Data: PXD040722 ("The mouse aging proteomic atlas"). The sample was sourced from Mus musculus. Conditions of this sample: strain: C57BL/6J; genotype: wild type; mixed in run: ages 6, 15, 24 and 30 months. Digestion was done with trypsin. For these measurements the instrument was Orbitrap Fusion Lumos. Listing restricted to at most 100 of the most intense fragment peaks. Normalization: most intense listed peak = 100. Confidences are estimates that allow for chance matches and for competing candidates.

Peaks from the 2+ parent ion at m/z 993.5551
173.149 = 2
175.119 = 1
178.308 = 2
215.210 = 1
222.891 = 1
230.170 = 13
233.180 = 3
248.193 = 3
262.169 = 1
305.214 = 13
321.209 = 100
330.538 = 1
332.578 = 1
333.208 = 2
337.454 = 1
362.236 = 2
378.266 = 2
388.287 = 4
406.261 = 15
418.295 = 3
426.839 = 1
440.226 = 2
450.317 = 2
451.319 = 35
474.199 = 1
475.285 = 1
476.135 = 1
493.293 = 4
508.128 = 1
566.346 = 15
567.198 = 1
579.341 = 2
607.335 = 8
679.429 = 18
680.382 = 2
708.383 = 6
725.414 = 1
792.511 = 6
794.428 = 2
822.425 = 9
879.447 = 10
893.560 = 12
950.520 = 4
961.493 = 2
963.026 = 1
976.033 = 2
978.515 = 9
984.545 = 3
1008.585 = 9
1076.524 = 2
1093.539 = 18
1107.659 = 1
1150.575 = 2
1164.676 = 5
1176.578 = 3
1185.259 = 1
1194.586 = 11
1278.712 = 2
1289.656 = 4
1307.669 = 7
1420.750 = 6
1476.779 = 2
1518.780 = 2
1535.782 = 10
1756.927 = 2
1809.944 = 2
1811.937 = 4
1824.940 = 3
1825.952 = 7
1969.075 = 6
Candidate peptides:
  (+304.21)-TSNTNGVDTILDK(+304.21) (confidence 0.99)
Calculated monoisotopic mass: 1985.0926 Da | Error: +1.5 ppm | Explained intensity: 58% | Backbone bonds with an ion: 12 of 12 | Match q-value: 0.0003 | Protein match: Long-chain fatty acid transport protein 2 (Slc27a2, O35488) | Residues: 185-197 | Observed mass: 1985.096 Da | Order taken from the database: none
Matched peaks:
whole tag	305.214
a1	378.266
b1	406.261
y1	451.319
b2-H2O	475.285
b2	493.293
y2	566.346
a3	579.341
b3	607.335
y3	679.429
b4	708.383
y4	792.511
a5	794.428
b5	822.425
b6	879.447
y5	893.560
a7	950.520
b7-NH3	961.493
b7	978.515
prec-H2O²⁺	984.545
y6	1008.585
b8-NH3	1076.524
b8	1093.539
y7	1107.659
y8	1164.676
b9-H2O	1176.578
b9	1194.586
y9	1278.712
b10-H2O	1289.656
b10	1307.669
b11	1420.750
y11-NH3	1476.779
b12	1535.782